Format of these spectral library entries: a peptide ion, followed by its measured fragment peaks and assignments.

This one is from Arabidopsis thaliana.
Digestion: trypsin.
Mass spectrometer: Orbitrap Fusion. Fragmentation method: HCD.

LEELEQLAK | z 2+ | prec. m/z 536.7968
84.0452 83 imm E-H2O
84.0815 46 imm K-NH3
86.0973 999 imm L/I
102.0562 154 imm E
120.0817 58
129.1041 76 y(1)-H2O
130.0875 80 y(1)-NH3
136.0774 325
147.0776 25
147.1146 169 y(1)
163.6525 24
175.1208 47
181.6369 79
197.1310 86
201.0889 29
215.1175 43
215.1422 875 a(2)
218.1530 125 y(2)
223.1107 97
225.1258 37 b(2)-H2O
231.0993 29 int EE-CO
241.0856 31 int EE-H2O
242.1536 32 int QL
243.1374 607 b(2)
251.1059 27
258.1117 81 int EQ
259.0948 41 int EE
326.1769 32
331.2390 124 y(3)
353.1847 54 int LEQ-H2O
354.1702 69 b(3)-H2O
371.1993 121 int LEQ
372.1825 152 b(3)
432.2537 70
439.2682 33
441.2881 43 y(4)-H2O
442.2722 42 y(4)-NH3
459.2997 136 y(4)
482.2326 64
483.2116 31
485.2686 34 b(4)
500.2415 61 int ELEQ
545.3320 33
570.3301 61 y(5)-H2O
585.3262 35
588.3452 234 y(5)
600.3132 24
613.3249 63
624.3026 23
625.2705 29
684.3643 52
693.4041 46
701.4301 317 y(6)
812.4602 128 y(7)-H2O
813.4344 30
820.8056 24
822.4557 57
830.4761 748 y(7)
860.4535 29
864.4311 30
909.4897 104
941.5034 96 y(8)-H2O
959.5200 270 y(8)
960.5415 27
Probability correct: 99%

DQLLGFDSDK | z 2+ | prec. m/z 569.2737
84.0400 20
84.0452 49 imm Q-NH3
84.0813 27 imm K-NH3
86.0974 173 imm L/I
86.8179 29
88.0403 61 a(1)
104.0537 45
120.0822 128 imm F
129.0670 45
129.1037 69 y(1)-H2O
133.0504 22
133.0625 387
136.0770 33
147.1147 97 y(1)
156.0777 21
175.1212 26
181.6160 43
181.6354 78
183.8351 20
197.1306 28
199.0725 19
205.0985 45 int GF
209.0585 66
216.1002 48 a(2)
223.0072 35
226.0852 87 b(2)-H2O
227.0697 179 b(2)-NH3
227.1782 32 int LL
244.0654 54
244.0966 999 b(2)
244.1422 25
244.1692 92
252.1361 27
260.1999 26
262.1436 60 y(2)
312.1608 98
320.1268 28 int GFD
340.1528 37 b(3)-NH3
349.1770 175 y(3)
357.1826 247 b(3)
407.1585 23
433.2131 37 int LGFD
445.0608 21
446.1962 26 y(4)-H2O
447.1700 24
464.2067 138 y(4)
522.1940 37
537.1033 22
611.2759 99 y(5)
635.2720 30
650.2831 31 y(6)-H2O
668.2997 746 y(6)
763.3772 56 y(7)-H2O
781.3864 614 y(7)
823.6995 23
894.4715 430 y(8)
Probability correct: 99%